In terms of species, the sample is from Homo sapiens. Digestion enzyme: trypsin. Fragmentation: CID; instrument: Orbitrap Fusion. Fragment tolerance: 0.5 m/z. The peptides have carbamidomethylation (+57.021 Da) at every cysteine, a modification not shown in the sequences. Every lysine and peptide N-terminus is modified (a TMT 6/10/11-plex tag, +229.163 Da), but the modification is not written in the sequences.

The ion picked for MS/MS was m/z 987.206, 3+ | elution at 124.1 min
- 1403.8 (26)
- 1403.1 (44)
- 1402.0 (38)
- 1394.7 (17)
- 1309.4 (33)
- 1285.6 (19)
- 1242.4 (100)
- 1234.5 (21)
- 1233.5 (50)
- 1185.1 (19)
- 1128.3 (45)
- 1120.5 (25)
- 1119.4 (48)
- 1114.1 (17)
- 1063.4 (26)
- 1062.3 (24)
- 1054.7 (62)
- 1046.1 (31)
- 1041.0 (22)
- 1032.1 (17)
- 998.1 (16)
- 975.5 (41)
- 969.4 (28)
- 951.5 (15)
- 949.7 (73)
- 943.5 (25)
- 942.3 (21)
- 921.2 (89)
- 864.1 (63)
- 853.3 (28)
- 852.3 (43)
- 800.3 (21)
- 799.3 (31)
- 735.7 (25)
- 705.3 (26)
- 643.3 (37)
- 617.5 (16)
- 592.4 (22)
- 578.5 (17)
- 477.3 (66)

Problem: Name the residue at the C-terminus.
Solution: K, that is, lysine.

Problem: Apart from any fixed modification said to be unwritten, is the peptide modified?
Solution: No reportable modification.

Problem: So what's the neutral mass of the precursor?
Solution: 2958.596 Da [(m/z − 1.00728) × 3].

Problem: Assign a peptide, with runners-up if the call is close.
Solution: LYYKEEGQQENGPIFLDTK (confidence 0.99)

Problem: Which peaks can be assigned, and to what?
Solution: y2 (477.3); b5^2+ (578.5); y3 (592.4); y9^2+ (617.5); b6^2+ (643.3); y4 (705.3); b8^2+ (735.7); b9^2+ (799.3); y5 (852.3); y5 13C (853.3); b10^2+ (864.1); b11^2+ (921.2); b12^2+ (949.7); b13^2+ (998.1); b14^2+ (1054.7); y7 (1062.3); y8 (1119.4); y8 13C (1120.5); b15^2+ (1128.3); y9 (1233.5); y9 13C (1234.5); b17^2+ (1242.4); y18^2+ (1309.4)

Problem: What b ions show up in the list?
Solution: b5, b6, b8, b9, b10, b11, b12, b13, b14, b15 and b17.

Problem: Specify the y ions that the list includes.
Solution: y2, y3, y4, y5, y7, y8, y9 and y18.

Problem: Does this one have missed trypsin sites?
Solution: 1; cleavage was missed after K4.

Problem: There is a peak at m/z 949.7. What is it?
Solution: The ion b12^2+ gives the peak at m/z 949.7; it corresponds to the first 12 residues (LYYKEEGQQENG), charge 2+.